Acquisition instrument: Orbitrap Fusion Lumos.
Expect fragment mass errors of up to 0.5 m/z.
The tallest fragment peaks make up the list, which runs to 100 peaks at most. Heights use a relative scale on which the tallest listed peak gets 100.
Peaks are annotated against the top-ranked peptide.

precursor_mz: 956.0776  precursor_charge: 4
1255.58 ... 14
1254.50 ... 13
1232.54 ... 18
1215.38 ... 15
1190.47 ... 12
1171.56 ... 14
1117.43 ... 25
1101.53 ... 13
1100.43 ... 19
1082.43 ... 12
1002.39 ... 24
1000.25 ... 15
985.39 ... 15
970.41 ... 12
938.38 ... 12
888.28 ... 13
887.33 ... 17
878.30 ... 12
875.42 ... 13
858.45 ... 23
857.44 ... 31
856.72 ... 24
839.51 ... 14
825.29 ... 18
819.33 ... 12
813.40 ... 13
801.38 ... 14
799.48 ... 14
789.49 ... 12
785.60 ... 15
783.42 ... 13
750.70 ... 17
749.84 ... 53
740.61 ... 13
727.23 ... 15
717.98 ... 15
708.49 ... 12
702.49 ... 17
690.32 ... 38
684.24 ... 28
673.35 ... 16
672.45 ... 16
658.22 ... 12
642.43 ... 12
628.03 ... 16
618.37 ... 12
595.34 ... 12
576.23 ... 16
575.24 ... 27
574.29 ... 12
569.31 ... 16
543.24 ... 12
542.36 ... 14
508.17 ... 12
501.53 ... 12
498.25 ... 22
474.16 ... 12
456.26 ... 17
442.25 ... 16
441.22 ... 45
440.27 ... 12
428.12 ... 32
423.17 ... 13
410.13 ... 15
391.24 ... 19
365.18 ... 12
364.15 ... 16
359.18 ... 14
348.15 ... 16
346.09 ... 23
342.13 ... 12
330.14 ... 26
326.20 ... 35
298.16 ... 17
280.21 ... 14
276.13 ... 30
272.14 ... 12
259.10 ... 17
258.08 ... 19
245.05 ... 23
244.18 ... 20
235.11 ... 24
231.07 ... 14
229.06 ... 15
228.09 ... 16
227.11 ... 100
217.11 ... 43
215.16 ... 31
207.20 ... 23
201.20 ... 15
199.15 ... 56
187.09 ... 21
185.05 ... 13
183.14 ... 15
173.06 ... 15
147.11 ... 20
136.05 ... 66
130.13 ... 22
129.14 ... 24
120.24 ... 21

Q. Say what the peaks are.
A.
| m/z | ion |
|---|---|
| 147.11 | y1 +K |
| 276.13 | y2 +E |
| 391.24 | y3 +D |
| 235.11 | b2 +FS |
| 364.15 | b3 +E |
| 878.30 | b7 |
| 1082.43 | b9 +M[+15.9949]G |
| 1254.50 | b11 +GD |
| 749.84 | b13²⁺ +ED |
| 799.48 | b14²⁺ +V |
| 129.14 | y1-H2O |
| 575.24 | y5-H3PO4 |
| 690.32 | y6-H3PO4 |
| 985.39 | y8-H3PO4 |
| 1100.43 | y9-H3PO4 |
| 1215.38 | y10-H3PO4 |
| 217.11 | b2-H2O |
| 207.20 | a2 |
| 1101.53 | y9-H3PO4 13C |

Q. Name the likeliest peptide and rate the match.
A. FSEMMDHM[+15.9949]GGDEDVDLPEVDGADDDS[+79.9663]QDS[+79.9663]DDEK
Assignment confidence: high, 85%
Alternatives: FSEMM[+15.9949]DHMGGDEDVDLPEVDGADDDS[+79.9663]QDS[+79.9663]DDEK - very low, 10%; FSEM[+15.9949]MDHMGGDEDVDLPEVDGADDDS[+79.9663]QDS[+79.9663]DDEK - very low, 5%

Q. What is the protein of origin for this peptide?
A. Prostaglandin E synthase 3 (Ptges3, Q9R0Q7), residues 123 to 155.

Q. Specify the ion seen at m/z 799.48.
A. Peak m/z 799.48 -> b14²⁺: the first 14 residues (FSEMMDHMGGDEDV), charge 2+.